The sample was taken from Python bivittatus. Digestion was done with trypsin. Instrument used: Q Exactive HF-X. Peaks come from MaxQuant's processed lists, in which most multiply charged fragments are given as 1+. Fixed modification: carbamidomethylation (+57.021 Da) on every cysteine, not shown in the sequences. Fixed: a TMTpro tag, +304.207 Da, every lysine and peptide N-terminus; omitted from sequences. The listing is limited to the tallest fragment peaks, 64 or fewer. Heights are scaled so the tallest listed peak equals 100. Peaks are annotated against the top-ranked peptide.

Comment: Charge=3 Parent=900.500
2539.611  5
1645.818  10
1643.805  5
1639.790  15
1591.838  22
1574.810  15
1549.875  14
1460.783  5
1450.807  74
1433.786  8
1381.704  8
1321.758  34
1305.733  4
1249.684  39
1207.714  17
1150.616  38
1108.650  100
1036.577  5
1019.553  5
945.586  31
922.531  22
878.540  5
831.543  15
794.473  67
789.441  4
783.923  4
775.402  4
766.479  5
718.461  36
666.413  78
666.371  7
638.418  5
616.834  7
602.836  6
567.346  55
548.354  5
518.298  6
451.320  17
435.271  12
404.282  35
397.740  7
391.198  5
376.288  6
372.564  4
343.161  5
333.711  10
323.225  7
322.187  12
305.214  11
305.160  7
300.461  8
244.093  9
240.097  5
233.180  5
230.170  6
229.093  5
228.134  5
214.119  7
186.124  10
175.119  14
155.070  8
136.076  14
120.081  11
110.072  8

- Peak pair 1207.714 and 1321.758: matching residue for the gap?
  It works out to 114.044, which fits asparagine (N) (residue mass 114.043).

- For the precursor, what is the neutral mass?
  Neutral mass: 2698.478 Da; formula: (m/z − 1.00728) × 3.

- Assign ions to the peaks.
  y9 1108.650 | b3 666.413 | y12 1450.807 | b4 794.473 | b2 567.346 | b8 1249.684 | b7 1150.616 | y6 718.461 | b1 404.282 | y11 1321.758 | y8 945.586 | b5 922.531 | b11 1591.838 | y10 1207.714 | b11-NH3 1574.810 | y7 831.543 | y13 1549.875 | y1 175.119 | imm. Y 136.076 | y2 322.187 | y3 435.271 | whole tag 305.214 | imm. F 120.081 | int. NV-CO 186.124 | int. EN 244.093 | y12-NH3 1433.786 | int. NV 214.119 | y2-NH3 305.160 | a1 376.288 | b6 1036.577 | b6-NH3 1019.553 | int. VQ 228.134 | int. NVE 343.161 | a4 766.479 | int. YVQ 391.198 | int. NN 229.093 | a3 638.418 | y4 548.354

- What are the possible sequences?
  - VYVQQNNVENVYNLGLIIFR | 0.99

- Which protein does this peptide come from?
  Cullin-3 (CUL3, A0A9F2NHU0), residues 129 to 148.

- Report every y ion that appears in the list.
  y1, y2, y3, y4, y6, y7, y8, y9, y10, y11, y12 and y13.

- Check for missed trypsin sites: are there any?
  None were missed.

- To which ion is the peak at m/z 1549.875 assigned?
  m/z 1549.875, ion y13, the last 13 residues (VENVYNLGLIIFR), charge 1+.